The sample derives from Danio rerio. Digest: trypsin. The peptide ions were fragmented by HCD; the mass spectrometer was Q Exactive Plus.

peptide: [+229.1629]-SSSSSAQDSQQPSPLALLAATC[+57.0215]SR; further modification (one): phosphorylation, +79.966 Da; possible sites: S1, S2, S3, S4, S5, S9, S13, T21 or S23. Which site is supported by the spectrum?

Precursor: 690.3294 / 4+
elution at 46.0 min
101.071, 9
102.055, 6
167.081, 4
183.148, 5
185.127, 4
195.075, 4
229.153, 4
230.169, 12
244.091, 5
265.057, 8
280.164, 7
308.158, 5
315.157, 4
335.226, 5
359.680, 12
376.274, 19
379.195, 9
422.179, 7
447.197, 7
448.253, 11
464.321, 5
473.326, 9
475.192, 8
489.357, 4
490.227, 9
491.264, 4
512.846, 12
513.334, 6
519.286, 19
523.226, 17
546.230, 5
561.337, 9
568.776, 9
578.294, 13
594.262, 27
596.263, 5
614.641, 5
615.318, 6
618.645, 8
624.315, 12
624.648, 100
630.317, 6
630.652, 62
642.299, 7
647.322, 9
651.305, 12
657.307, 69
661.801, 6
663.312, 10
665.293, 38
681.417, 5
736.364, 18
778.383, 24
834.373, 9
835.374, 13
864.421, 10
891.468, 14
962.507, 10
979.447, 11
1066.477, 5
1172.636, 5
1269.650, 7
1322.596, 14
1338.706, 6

A fit to b9 at 1066.477 and b11 at 1322.596 is obtained with S13 and not with S9. The evidence from b6 at 736.364, b8 at 979.447 and b11 at 1322.596 fits S13 and not S5. The evidence from y5 at 594.262, y6 at 665.293 and y7 at 778.383 fits S13 and not T21. The peptide is [+229.1629]-SSSSSAQDSQQPS[+79.9663]PLALLAATC[+57.0215]SR; the site is S13.

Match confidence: firm, 99%
Ion assignments:
| m/z | ion |
|---|---|
| 422.18 | y3 |
| 523.23 | y4 |
| 594.26 | y5 |
| 665.29 | y6 |
| 778.38 | y7 |
| 891.47 | y8 |
| 962.51 | y9 |
| 1172.64 | y11 |
| 491.26 | b3 |
| 578.29 | b4 |
| 736.36 | b6 |
| 864.42 | b7 |
| 979.45 | b8 |
| 1066.48 | b9 |
| 1322.60 | b11 |
| 1338.71 | y13-98 |
| 647.32 | b5-18 |
| 475.19 | int(PS[+79.9663]PL) |
| 546.23 | int(PS[+79.9663]PLA) |
| 101.07 | imm. Q |
| 230.17 | cleaved tag |